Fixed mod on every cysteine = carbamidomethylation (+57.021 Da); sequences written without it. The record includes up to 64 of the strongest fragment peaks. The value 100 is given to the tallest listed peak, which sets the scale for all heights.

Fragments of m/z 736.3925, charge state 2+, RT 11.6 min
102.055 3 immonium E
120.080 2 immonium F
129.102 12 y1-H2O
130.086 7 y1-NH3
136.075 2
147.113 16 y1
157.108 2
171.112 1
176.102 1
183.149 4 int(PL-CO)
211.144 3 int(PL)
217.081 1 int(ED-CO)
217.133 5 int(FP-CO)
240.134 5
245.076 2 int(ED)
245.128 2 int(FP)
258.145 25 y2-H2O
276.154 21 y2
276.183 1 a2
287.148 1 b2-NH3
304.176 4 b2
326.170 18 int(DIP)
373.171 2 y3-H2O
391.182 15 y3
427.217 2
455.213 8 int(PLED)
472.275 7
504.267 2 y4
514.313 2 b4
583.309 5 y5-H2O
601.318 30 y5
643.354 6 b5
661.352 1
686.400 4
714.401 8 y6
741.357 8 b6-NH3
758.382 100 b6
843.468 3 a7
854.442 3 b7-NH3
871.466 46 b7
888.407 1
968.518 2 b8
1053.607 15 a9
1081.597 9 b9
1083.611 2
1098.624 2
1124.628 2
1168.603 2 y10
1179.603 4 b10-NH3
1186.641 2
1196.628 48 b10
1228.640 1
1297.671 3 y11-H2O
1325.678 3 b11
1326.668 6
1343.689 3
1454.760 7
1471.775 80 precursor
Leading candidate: RFPLEDIPLDEK
Match probability: 0.99
Mods: none | Elemental formula: C67H106N16O21 | Precursor error: -0.9 ppm | Bond coverage: 9 of 11 | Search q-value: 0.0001 | Observed mass: 1470.770 Da

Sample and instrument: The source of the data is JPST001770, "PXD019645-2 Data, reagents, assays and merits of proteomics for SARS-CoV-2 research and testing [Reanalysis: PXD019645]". Cleavage enzyme: trypsin. Acquisition instrument: Orbitrap Fusion Lumos.